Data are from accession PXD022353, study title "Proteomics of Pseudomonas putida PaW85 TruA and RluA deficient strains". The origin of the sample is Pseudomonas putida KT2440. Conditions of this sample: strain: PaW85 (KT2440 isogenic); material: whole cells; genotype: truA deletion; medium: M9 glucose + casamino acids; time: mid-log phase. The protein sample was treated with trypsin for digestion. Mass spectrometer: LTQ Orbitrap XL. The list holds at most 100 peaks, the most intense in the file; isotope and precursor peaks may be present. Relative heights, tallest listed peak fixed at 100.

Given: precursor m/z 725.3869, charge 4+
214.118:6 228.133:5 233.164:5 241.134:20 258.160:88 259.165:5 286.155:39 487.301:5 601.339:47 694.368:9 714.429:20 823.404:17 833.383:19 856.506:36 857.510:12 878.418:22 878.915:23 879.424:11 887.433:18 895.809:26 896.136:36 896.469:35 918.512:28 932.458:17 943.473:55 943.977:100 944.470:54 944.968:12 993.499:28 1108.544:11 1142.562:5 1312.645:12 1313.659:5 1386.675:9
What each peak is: 214.118 [b2] | 833.383 [y7] | 932.458 [y8] | 1142.562 [y10-17]
Proposed sequence: NVFLQLNADKIAGKPENIVENMINGR picked at isotope +1
Estimated probability: 0.45
Alternative assignments: NVFLQLNADKIAGKPEN[Deamidated]IVENMINGR (0.10)
Deamidation and a 13C precursor both add about 1 Da.
Observed mass: 2897.518 Da (M+1 peak)